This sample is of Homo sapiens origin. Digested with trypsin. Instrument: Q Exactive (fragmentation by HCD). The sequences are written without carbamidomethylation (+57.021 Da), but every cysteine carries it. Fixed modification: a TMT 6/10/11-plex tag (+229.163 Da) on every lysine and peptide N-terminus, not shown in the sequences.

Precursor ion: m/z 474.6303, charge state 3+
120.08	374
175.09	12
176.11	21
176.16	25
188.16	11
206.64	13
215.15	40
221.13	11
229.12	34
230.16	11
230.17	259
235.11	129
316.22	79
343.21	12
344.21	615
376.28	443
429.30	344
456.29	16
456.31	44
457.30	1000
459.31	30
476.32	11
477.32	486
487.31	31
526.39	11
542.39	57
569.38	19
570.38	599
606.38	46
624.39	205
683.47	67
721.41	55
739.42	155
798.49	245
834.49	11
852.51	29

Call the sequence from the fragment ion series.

Precursor (3+) at m/z 474.6303: neutral mass 1420.869 Da.

y fragments, read from the C-terminus, starting with one water and one proton (19.018):
y1 376.28: +357.26 = K(+229.16)
y2 477.32: +101.04 = T
y3 624.39: +147.07 = F
y4 739.42: +115.03 = D
y5 852.51: +113.09 = L/I
MH+ exceeds the last y ion by 569.37, corresponding to a stretch of undetermined residues

For the b series, read from the N-terminus and start from a proton (1.007):
b1 344.21: +343.20 = N with the terminal +229.16
b2 457.30: +113.09 = L/I
b3 570.38: +113.08 = L/I
b4 683.47: +113.09 = L/I
b5 798.49: +115.02 = D
Subtracting water and the last b ion from MH+: 605.38 = a stretch of undetermined residues

The spectrum matches NILIDFTK, whose calculated mass is 1420.870 Da. The masses do not tell L from I, so that choice is not read from the ladders.

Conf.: secure
Ion assignments:
| m/z | ion |
|---|---|
| 120.08 | imm. F |
| 229.12 | internal ID |
| 230.16 | y2-H2O^2+ |
| 230.17 | cleaved tag |
| 316.22 | a1 |
| 344.21 | b1 |
| 376.28 | y1 |
| 429.30 | a2 |
| 457.30 | b2 |
| 459.31 | y2-H2O |
| 477.32 | y2 |
| 542.39 | a3 |
| 570.38 | b3 |
| 606.38 | y3-H2O |
| 624.39 | y3 |
| 683.47 | b4 |
| 721.41 | y4-H2O |
| 739.42 | y4 |
| 798.49 | b5 |
| 834.49 | y5-H2O |
| 852.51 | y5 |